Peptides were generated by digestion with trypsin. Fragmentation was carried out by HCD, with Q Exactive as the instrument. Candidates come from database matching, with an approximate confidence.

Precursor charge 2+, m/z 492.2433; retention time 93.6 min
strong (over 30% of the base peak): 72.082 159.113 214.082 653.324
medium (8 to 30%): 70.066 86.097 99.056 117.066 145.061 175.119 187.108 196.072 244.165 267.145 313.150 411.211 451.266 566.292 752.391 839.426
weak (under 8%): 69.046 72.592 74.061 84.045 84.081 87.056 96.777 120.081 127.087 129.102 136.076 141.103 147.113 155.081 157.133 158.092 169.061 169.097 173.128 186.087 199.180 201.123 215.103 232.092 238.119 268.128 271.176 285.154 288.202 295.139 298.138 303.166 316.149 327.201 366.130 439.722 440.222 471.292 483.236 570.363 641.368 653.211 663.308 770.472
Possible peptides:
1) GSSVSDYIR	0.99
Monoisotopic mass: 982.4720 Da
Precursor error: +0.1 ppm
Matched intensity: 70%
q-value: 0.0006
Order not shown by the fragments: G1-S2
Identified fragments: 72.082 imm. V, 86.097 imm. L/I, 117.066 a2, 136.076 imm. Y, 145.061 b2, 158.092 y1-NH3, 159.113 internal SV-CO, 169.097 internal SV-H2O, 175.119 y1, 187.108 internal SV, 214.082 b3-H2O, 232.092 b3, 271.176 y2-NH3, 288.202 y2, 313.150 b4-H2O, 366.130 internal SDY, 411.211 y7-H2O++, 451.266 y3, 483.236 precursor-H2O++, 566.292 y4, 653.324 y5, 752.391 y6, 839.426 y7